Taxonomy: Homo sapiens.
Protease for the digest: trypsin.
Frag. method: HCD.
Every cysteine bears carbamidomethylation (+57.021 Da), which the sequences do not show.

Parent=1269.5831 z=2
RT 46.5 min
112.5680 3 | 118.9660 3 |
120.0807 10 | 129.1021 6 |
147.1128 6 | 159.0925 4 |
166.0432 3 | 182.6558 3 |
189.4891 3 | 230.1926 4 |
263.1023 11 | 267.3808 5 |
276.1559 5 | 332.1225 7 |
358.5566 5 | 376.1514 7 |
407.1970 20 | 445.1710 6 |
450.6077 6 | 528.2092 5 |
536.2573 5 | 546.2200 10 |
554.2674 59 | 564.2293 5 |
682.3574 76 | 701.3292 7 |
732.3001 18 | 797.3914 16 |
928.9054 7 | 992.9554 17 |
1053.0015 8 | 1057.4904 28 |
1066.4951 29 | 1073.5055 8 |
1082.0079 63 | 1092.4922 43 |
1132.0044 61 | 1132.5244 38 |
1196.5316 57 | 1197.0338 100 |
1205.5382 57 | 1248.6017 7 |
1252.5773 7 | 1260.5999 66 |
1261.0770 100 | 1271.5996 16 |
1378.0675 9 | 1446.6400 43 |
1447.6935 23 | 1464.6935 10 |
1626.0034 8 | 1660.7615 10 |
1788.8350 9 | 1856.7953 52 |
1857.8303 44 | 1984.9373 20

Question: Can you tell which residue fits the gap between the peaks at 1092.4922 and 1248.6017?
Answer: Peak-to-peak difference 156.1095; matches arginine (R), residue mass 156.1011.

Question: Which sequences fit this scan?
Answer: (ac)-AFDSTWKVDRSENYDKFMEK (prob. 99%)

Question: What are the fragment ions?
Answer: 147.1128 [y1], 276.1559 [y2], 407.1970 [y3], 554.2674 [y4], 682.3574 [y5], 797.3914 [y6], 1446.6400 [y11], 1660.7615 [y13], 1788.8350 [y14], 1082.0079 [y17^2], 376.1514 [b3], 564.2293 [b5], 1092.4922 [b9], 1248.6017 [b10], 1464.6935 [b12], 1856.7953 [b15], 928.9054 [b15^2], 1984.9373 [b16], 992.9554 [b16^2], 1066.4951 [b17^2], 1132.0044 [b18^2], 1196.5316 [b19^2], 129.1021 [y1-H2O], 536.2573 [y4-H2O], 1073.5055 [y17-NH3^2], 445.1710 [b4-H2O], 546.2200 [b5-H2O], 732.3001 [b6-H2O], 1057.4904 [b17-H2O^2], 1260.5999 [p-H2O^2], 1261.0770 [p-NH3^2], 263.1023 [internal FD], 120.0807 [Imm-F], 159.0925 [Imm-W], 1197.0338 [b19^2 isotope]